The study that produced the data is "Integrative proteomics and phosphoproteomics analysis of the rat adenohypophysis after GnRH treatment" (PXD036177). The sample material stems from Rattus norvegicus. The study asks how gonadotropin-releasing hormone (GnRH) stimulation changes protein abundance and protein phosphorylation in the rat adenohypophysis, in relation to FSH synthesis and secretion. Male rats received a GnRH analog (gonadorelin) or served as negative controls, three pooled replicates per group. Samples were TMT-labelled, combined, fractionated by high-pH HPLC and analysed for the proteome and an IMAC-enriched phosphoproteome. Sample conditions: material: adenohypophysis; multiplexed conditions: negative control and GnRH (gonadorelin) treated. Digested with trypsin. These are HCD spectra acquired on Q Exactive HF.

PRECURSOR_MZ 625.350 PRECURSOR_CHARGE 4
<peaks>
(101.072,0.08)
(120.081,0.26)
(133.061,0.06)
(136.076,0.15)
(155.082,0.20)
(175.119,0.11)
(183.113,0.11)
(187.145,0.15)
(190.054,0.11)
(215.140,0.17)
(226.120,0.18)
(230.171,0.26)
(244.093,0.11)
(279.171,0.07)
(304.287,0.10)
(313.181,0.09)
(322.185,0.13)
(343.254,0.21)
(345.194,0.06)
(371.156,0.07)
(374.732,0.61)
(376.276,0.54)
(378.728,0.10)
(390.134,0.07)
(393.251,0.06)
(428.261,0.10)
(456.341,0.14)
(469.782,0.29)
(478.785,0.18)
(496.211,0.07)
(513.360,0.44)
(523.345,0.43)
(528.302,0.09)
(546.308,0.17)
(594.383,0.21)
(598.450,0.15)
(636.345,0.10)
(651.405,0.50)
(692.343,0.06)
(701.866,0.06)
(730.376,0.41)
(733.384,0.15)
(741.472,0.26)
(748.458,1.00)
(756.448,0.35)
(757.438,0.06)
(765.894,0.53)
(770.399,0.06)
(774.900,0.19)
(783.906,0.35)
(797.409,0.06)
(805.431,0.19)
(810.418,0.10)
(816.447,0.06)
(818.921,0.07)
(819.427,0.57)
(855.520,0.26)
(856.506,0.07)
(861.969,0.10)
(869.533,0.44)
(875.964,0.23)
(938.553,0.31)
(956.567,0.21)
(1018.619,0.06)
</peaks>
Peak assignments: y1 +K(tmt) (376.276), y2 +F (523.345), y3 +A (594.383), y4 +G (651.405), y5 +P (748.458), y5²⁺ (374.732), y10²⁺ (636.345), y11²⁺ +M (701.866), y12²⁺ +G (730.376), y13²⁺ +A (765.894), b1 +(tmt)-I (343.254), b2 +I (456.341), b3 +G (513.360), b5 +LD (741.472), b6 +Q (869.533), int PG (155.082), int PGA (226.120), int DQ (244.093), immonium Q (101.072), immonium F (120.081), tag ion (230.171)
Call: (tmt)-IIGLDQVAGMSETALPGAFK(tmt) + a sodium ion in place of a proton (+21.982 Da) (site open) (fairly confident)